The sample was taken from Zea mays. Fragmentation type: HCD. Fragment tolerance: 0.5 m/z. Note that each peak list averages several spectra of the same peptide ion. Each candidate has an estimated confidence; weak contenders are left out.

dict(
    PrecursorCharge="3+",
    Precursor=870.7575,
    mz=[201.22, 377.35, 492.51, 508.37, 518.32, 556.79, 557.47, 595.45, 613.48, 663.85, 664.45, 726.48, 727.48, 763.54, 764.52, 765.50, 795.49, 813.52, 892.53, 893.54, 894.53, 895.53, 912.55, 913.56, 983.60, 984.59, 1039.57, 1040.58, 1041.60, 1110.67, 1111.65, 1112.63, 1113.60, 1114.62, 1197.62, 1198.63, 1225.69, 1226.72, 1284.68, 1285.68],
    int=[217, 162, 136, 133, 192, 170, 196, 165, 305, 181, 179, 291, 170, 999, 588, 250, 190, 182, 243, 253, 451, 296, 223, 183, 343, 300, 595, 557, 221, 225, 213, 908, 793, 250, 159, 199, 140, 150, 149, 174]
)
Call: AFHEQLSVAEITSSAFEPASMMVK
Conf.: near certain, 99%
Also possible: none
Modifications: none | Elemental formula: C115H180N28O37S2 | Monoisotopic mass: 2609.2506 Da | Intensity explained: 69% | Backbone bonds with an ion: 15 of 23 | Protein match: Tubulin alpha-3 chain (TUBA3, P22275) | Taxon: Zea mays
Labelled peaks:
763.54 y7
1112.63 b10
1113.60 b10 isotope
1039.57 y9
764.52 y7 isotope
894.53 b8-H2O
983.60 b9
613.48 b11 2+ or b5
726.48 b6
892.53 y8
1110.67 y10
912.55 b8
201.22 b2-H2O
795.49 b7-H2O
813.52 b7
663.85 b12 2+
727.48 b6 isotope
556.79 b10 2+
595.45 y5
377.35 y3
1197.62 y11
1284.68 y12
1225.69 b11
492.51 b9 2+
508.37 y4